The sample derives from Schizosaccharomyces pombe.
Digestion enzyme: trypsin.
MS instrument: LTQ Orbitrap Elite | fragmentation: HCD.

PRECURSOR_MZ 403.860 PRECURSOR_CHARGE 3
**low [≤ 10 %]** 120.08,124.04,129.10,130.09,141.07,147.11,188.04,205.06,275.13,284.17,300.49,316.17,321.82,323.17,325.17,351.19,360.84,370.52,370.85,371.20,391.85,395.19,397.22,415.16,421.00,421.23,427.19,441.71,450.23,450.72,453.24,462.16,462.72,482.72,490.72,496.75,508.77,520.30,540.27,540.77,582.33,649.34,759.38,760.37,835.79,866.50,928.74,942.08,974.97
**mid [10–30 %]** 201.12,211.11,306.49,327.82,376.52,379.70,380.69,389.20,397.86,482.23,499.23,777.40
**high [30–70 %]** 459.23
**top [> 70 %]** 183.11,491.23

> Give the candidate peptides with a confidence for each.
EVGM[Oxidation]QEVHHK - firm

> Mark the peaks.
y_1 (147.11), y_2 (284.17), y_3 (421.23), y_4 (520.30), y_5 (649.34), y_5 2+ (325.17), y_6 (777.40), y_6 2+ (389.20), y_7 2+ (462.72), y_8 2+ (491.23), y_8 3+ (327.82), y_9 2+ (540.77), y_9 3+ (360.84), y_1-H2O (129.10), y_1-NH3 (130.09), y_5-H2O 2+ (316.17), y_6-H2O (759.38), y_6-NH3 (760.37), y_6-NH3 2+ (380.69), y_8-CH4SO 2+ (459.23), y_8-H2O 2+ (482.23), y_8-NH3 2+ (482.72), y_9-CH4SO 2+ (508.77), b_2-H2O (211.11), b_4-H2O (415.16), a_2 (201.12), prec-H2O 3+ (397.86), internal GM[Oxidation] (205.06), internal HH (275.13), internal GM[Oxidation]QE (462.16)